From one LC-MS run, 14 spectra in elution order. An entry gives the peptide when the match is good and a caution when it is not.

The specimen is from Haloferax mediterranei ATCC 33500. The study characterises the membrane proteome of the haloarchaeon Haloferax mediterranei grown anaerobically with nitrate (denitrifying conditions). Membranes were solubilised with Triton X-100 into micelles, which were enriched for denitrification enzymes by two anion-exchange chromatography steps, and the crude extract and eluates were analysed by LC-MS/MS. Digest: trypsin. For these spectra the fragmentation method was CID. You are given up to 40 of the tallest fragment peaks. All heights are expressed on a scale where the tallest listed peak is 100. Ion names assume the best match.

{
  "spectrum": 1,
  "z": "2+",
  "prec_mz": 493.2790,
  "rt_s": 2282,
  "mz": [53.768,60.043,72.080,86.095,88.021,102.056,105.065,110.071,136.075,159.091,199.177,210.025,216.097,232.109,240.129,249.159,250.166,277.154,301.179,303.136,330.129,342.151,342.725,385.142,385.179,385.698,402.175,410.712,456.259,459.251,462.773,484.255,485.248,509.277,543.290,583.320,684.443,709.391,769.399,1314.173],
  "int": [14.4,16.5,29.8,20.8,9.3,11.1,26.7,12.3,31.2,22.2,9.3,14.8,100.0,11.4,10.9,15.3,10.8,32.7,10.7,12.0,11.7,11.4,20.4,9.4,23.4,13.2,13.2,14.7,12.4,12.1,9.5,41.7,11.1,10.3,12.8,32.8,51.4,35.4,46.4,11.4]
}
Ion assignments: -
Interpretation: no peptide assigned
Precursor neutral mass: 984.543 Da

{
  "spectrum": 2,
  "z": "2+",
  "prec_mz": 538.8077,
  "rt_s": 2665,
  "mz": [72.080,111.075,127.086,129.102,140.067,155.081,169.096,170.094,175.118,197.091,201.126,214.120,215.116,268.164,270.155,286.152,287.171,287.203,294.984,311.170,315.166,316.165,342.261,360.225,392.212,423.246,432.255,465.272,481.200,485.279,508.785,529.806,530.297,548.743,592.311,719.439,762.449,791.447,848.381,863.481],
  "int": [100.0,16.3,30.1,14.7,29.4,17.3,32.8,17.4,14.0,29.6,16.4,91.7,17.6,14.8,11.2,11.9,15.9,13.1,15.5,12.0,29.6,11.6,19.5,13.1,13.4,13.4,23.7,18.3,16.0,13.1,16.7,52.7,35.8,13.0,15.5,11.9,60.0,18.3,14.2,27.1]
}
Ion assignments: -
Interpretation: not identified
Precursor neutral mass: 1075.601 Da

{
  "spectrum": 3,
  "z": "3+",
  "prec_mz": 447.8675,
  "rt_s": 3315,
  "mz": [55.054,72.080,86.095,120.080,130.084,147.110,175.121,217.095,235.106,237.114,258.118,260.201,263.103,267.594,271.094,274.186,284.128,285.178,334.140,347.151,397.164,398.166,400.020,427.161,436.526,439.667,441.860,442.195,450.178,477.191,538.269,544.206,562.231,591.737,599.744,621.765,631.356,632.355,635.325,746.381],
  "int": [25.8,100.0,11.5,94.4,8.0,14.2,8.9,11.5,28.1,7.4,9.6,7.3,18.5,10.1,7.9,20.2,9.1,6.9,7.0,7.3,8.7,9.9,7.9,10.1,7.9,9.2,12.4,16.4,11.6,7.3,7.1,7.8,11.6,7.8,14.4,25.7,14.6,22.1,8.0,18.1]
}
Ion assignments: 175.121: y1 +R, 274.186: y2 +V, 746.381: y6, 450.178: y7 2+ +D[+37.9469], 621.765: y10 2+ +TEL, 562.231: y9-H2O 2+, 441.860: precursor-H2O 3+, 442.195: precursor-NH3 3+, 72.080: Imm-V, 86.095: Imm-L/I
Interpretation: VTELDLEDDVR plus a calcium ion in place of two protons (+37.947 Da), site not determined
Assignment confidence: 90%
Precursor neutral mass: 1340.581 Da

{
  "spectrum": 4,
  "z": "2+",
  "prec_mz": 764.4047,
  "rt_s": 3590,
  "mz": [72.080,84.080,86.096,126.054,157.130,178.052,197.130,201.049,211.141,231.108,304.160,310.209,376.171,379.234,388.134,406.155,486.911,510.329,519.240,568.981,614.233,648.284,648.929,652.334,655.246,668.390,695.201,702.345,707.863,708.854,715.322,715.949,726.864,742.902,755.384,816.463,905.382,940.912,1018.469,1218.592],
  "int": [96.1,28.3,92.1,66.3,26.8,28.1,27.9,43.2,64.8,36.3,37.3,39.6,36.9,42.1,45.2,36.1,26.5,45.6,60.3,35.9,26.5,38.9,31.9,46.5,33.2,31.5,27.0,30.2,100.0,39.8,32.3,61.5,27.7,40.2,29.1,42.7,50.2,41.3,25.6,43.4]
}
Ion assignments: 905.382: y8, 1018.469: y9 +I, 1218.592: y11 +TV, 707.863: y13 2+ +PV, 211.141: b2 +LP, 310.209: b3 +V, 510.329: b5 +TV, 755.384: precursor-H2O 2+, 72.080: Imm-V, 84.080: Imm-K-NH3, 86.096: Imm-L/I
Interpretation: LPVTVIYTGEGQTK, carrying a sodium ion in place of a proton (+21.982 Da) at an undetermined site
Assignment confidence: 40%
Precursor neutral mass: 1526.795 Da

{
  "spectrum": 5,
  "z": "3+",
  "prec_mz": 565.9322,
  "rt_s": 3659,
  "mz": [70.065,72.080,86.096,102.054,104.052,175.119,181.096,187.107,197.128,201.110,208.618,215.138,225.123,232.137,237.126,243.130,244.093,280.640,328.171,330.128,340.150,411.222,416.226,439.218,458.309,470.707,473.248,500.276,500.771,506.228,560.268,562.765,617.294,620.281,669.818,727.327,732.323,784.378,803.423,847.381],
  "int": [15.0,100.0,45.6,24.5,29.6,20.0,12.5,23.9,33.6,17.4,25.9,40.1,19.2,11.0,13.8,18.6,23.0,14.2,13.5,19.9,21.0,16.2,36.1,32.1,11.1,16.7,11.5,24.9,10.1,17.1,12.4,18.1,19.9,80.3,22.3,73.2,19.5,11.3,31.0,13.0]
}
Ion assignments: 175.119: y1 +R, 232.137: y2 +G, 416.226: y4 +PS, 208.618: y4 2+, 473.248: y5 +G, 237.126: y5 2+, 560.268: y6 +S, 280.640: y6 2+, 617.294: y7 +G, 470.707: y10 2+ +SVD[+21.9819], 506.228: y11 2+ +A, 562.765: y12 2+ +L, 620.281: y13 2+ +D, 669.818: y14 2+ +V, 727.327: y15 2+ +D, 243.130: b2 +EL, 225.123: b2-H2O, 340.150: b3-H2O, 439.218: b4-H2O, 102.054: a1, 215.138: a2, 187.107: internal SV, 330.128: internal DVD, 70.065: Imm-P, 72.080: Imm-V, 86.096: Imm-L/I
Interpretation: ELDVDLASVDGSGPSGR, carrying a sodium ion in place of a proton (+21.982 Da) at an undetermined site
Assignment confidence: 90%
Precursor neutral mass: 1694.775 Da

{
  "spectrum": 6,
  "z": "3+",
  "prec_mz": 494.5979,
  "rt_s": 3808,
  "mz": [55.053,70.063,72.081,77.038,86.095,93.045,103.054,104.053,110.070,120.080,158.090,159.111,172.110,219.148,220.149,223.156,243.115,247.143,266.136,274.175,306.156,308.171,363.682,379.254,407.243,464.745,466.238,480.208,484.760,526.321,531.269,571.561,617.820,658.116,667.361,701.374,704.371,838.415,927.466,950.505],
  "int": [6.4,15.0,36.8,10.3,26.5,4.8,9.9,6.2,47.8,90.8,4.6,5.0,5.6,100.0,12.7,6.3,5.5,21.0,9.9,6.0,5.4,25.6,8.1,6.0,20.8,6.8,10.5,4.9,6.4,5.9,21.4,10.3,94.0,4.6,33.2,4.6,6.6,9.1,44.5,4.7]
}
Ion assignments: 306.156: y2 +MR, 531.269: y4 +PQ, 266.136: y4 2+, 701.374: y6 +GI, 927.466: y8 +PE, 617.820: y11 2+ +GLH, 247.143: b2 +FV, 950.505: b9, 158.090: y1-NH3, 219.148: a2, 308.171: internal GLH, 70.063: Imm-P, 72.081: Imm-V, 86.095: Imm-L/I, 104.053: Imm-M, 110.070: Imm-H, 120.080: Imm-F
Interpretation: FVGLHPEGIPQMR selected as M+1
Assignment confidence: 99%
Modified residues: none | Theoretical neutral mass: 1479.7657 Da | Explained intensity: 73% | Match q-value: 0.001 | Precursor neutral mass: 1480.772 Da (M+1 peak) | Order not shown by the fragments: F1-V2, G3-H5, P6-E7, G8-I9, P10-Q11, M12-R13

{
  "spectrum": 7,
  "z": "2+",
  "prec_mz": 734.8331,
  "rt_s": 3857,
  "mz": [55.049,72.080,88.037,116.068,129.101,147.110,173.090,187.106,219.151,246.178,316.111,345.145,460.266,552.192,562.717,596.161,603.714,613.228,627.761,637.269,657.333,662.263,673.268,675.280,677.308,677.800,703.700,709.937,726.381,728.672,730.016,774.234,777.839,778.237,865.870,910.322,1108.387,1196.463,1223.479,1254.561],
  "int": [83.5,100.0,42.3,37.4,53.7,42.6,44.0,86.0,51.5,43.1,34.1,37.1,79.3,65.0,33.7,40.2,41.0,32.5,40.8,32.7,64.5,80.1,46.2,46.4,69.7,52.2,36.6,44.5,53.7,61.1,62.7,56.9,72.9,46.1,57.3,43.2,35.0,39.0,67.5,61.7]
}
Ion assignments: 246.178: y2 +VK, 1254.561: y11, 677.308: y12 2+ +V, 552.192: b5, 910.322: b8 +GWD, 1223.479: b11 +VDV, 129.101: y1-H2O, 657.333: y6-NH3, 187.106: a2, 72.080: Imm-V
Interpretation: DVAEDGWDVDVVK + a sodium ion in place of a proton (+21.982 Da) (site open)
Assignment confidence: 25%
Precursor neutral mass: 1467.652 Da

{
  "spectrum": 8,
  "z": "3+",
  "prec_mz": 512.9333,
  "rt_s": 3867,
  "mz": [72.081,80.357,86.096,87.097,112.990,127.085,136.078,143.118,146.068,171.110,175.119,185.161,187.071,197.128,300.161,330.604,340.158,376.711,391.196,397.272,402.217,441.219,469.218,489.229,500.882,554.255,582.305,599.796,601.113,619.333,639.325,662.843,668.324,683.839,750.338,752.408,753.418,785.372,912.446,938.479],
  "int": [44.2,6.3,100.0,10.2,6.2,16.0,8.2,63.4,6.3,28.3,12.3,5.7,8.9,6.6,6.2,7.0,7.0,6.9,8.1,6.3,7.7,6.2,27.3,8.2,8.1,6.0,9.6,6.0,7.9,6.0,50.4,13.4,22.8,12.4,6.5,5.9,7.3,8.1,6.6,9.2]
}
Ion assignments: 175.119: y1 +R, 469.218: y3 +YM, 582.305: y4 +I, 639.325: y5 +G, 752.408: y6 +L, 376.711: y6 2+, 938.479: y8 +GE, 619.333: y11 2+ +GAK[+43.0058], 683.839: y12 2+ +E, 171.110: b2 +AV, 300.161: b3 +E, 785.372: b8, 441.219: b9-NH3 2+, 143.118: a2, 187.071: internal EG, 72.081: Imm-V, 86.096: Imm-L/I, 136.078: Imm-Y
Interpretation: AVEGAK[+43.0058]GELGIYMR
Assignment confidence: 75%
Precursor neutral mass: 1535.778 Da

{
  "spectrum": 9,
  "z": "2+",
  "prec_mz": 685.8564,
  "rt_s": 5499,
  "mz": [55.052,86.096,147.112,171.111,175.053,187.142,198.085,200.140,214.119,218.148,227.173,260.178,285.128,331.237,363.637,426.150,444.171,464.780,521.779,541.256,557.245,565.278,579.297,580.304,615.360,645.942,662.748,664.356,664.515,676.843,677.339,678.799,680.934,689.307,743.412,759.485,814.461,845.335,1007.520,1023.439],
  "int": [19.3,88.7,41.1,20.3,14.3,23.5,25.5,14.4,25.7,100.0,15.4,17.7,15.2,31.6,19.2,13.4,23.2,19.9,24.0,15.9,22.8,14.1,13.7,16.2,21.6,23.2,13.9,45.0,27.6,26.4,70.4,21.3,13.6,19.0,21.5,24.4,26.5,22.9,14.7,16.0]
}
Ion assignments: 147.112: y1 +K, 218.148: y2 +A, 331.237: y3 +L, 615.360: y5 +HF, 743.412: y6 +Q, 814.461: y7 +A, 521.779: y9 2+ +DL, 579.297: y10 2+ +D, 214.119: b2 +[+43.0058]-GI, 444.171: b4 +DD, 200.140: y2-H2O, 1023.439: b9-NH3, 676.843: precursor-H2O 2+, 677.339: precursor-NH3 2+, 86.096: Imm-L/I
Interpretation: [+43.0058]-GIDDLAQHFLAK
Assignment confidence: 85%
Modified residues: carbamylation on the N-terminus | Theoretical neutral mass: 1369.6990 Da | Explained intensity: 52% | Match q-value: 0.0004 | Precursor neutral mass: 1369.698 Da | Order not shown by the fragments: G1-I2, H8-F9

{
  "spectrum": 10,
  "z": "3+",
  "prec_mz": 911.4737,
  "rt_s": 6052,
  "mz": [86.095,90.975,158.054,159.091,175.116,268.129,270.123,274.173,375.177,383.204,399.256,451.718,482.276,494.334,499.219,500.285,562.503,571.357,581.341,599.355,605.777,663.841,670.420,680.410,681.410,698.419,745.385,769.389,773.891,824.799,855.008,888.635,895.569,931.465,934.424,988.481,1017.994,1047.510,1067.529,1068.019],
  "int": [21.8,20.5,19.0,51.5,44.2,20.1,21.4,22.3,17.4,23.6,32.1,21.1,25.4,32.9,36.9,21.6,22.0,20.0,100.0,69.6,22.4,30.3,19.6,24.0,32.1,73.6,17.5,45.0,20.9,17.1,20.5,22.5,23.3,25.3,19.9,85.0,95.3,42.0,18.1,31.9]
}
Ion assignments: 175.116: y1 +R, 745.385: y6, 931.465: y7 +W, 988.481: y8 +G, 663.841: y11 2+ +PQI, 769.389: y14 2+ +PGG, 1017.994: y19 2+, 1067.529: y20 2+ +V, 500.285: b4, 599.355: b5 +V, 698.419: b6 +V, 482.276: b4-H2O, 581.341: b5-H2O, 680.410: b6-H2O, 571.357: a5, 86.095: Imm-L/I, 159.091: Imm-W
Interpretation: VLWTVVPTSPDPGGPQIGWNVEVER
Assignment confidence: 90%
Modified residues: none | Theoretical neutral mass: 2731.3970 Da | Explained intensity: 58% | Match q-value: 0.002 | Precursor neutral mass: 2731.399 Da | Termini: one end was not made by the enzyme | Order not shown by the fragments: V1-T4, P7-D11, P12-G14, P15-I17, N20-E24

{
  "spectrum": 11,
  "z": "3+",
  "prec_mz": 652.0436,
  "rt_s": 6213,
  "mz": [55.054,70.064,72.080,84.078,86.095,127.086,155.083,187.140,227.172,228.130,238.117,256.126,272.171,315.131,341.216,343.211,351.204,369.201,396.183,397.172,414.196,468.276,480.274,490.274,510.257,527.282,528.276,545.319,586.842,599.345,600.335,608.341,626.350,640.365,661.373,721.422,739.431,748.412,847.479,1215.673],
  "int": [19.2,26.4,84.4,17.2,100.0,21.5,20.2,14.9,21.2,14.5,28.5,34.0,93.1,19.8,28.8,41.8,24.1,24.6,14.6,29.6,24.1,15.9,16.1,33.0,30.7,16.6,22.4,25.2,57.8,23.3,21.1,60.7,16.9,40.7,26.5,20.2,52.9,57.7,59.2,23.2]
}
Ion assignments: 272.171: y2 +PR, 343.211: y3 +A, 490.274: y4 +F, 661.373: y5 +K[+43.0058], 748.412: y6 +S, 847.479: y7 +V, 1215.673: y11, 608.341: y11 2+, 315.131: b3 +QAD, 414.196: b4 +V, 527.282: b5 +I, 640.365: b6 +I, 739.431: b7 +V, 599.345: y11-H2O 2+, 396.183: b4-H2O, 397.172: b4-NH3, 510.257: b5-NH3, 721.422: b7-H2O, 127.086: internal PG-CO, 155.083: internal PG, 70.064: Imm-P, 72.080: Imm-V, 86.095: Imm-L/I
Interpretation: QADVIIVPGTIVSK[+43.0058]FAPR
Assignment confidence: 90%
Modified residues: carbamylation on K14 | Theoretical neutral mass: 1953.1047 Da | Explained intensity: 70% | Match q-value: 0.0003 | Precursor neutral mass: 1953.109 Da | Order not shown by the fragments: Q1-D3, P8-I11, P17-R18

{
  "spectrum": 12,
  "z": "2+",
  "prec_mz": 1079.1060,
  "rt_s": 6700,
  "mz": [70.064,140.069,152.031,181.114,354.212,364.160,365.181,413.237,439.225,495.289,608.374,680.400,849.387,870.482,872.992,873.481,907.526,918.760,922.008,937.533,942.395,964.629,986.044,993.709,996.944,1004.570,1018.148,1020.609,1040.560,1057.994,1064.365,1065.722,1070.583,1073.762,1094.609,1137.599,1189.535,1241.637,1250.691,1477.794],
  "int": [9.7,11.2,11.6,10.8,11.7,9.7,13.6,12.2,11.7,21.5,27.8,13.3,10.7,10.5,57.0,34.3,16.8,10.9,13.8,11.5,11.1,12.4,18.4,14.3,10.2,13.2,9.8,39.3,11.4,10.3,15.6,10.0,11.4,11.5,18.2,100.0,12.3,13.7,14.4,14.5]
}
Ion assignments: 439.225: y3 +TYR, 1040.560: y8, 1137.599: y9 +P, 1250.691: y10 +I, 1477.794: y12 +NI, 872.992: y15 2+ +PGL, 413.237: b4, 680.400: b7 +PGL, 907.526: b9 +NI, 1020.609: b10 +I, 1070.583: precursor-NH3 2+, 608.374: internal PGLNII, 70.064: Imm-P
Interpretation: GILEPGLNIIPPFVSK[+43.0058]TYR
Assignment confidence: 35%
Precursor neutral mass: 2156.197 Da

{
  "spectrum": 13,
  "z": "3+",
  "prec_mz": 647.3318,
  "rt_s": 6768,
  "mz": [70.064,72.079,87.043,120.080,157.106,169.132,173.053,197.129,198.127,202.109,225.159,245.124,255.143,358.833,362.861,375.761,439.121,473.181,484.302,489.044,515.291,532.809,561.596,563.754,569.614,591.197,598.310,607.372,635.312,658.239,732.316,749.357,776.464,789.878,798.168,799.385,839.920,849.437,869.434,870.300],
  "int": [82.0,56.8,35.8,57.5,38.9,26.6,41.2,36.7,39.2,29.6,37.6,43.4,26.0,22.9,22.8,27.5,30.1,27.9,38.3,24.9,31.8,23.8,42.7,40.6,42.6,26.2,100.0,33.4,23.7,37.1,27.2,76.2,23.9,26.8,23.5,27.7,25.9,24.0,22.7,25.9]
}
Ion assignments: -
Interpretation: no confident match
Precursor neutral mass: 1938.974 Da

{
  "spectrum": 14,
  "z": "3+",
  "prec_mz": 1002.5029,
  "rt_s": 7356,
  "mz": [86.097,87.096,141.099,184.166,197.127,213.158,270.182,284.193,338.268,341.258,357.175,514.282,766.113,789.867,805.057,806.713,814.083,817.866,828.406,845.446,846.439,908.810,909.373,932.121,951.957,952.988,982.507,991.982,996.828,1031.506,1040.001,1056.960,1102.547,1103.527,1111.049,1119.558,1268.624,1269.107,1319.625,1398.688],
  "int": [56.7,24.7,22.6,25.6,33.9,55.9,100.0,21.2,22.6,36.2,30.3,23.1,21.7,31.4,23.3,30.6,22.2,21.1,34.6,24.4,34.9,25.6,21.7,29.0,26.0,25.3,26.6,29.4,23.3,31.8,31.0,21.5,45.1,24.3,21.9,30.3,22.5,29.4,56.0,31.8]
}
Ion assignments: 845.446: y8, 1031.506: y10 +AD, 1102.547: y11 +A, 1268.624: y24 2+, 213.158: b2 +IV, 270.182: b3 +G, 828.406: y8-NH3, 996.828: precursor-NH3 3+, 357.175: internal VAAD, 86.097: Imm-L/I
Interpretation: IVGVTTDELDPITADIIVAADGVNSELAR + a calcium ion in place of two protons (+37.947 Da) (site open)
Assignment confidence: 40%
Precursor neutral mass: 3004.487 Da